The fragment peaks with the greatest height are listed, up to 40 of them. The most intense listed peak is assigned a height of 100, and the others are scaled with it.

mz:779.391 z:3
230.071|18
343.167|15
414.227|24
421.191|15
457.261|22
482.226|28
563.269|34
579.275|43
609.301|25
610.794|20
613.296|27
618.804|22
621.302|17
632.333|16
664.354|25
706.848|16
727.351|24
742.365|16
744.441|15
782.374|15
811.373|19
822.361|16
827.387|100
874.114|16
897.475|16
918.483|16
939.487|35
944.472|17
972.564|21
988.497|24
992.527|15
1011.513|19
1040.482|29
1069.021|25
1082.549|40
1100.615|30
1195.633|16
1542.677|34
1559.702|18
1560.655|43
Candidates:
1) TVC(+57.02)TIAAHEGTLAAITFNSSGSK [0.90]
Matched intensity: 30% | Bonds covered: 7 of 22 | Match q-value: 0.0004 | Protein match: WD repeat domain phosphoinositide-interacting protein 1 (Wipi1, Q8R3E3) | Protein positions: 178-200
Explained peaks:
y6 579.275
y8 827.387
y10 1011.513
y11 1082.549
y12 1195.633
y20²⁺ 988.497
b10 1040.482
b12-H2O²⁺ 618.804

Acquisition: Organism: Mus musculus. Experimental condition: material: sperm from caudal epididymis; time: 8 weeks old; multiplexed genotypes: Tmem232 knockout and wild type. Digestion enzyme: trypsin. For these measurements the instrument was timsTOF Pro. Multiply charged fragments may be listed at their singly charged m/z, since the data were charge-deconvoluted.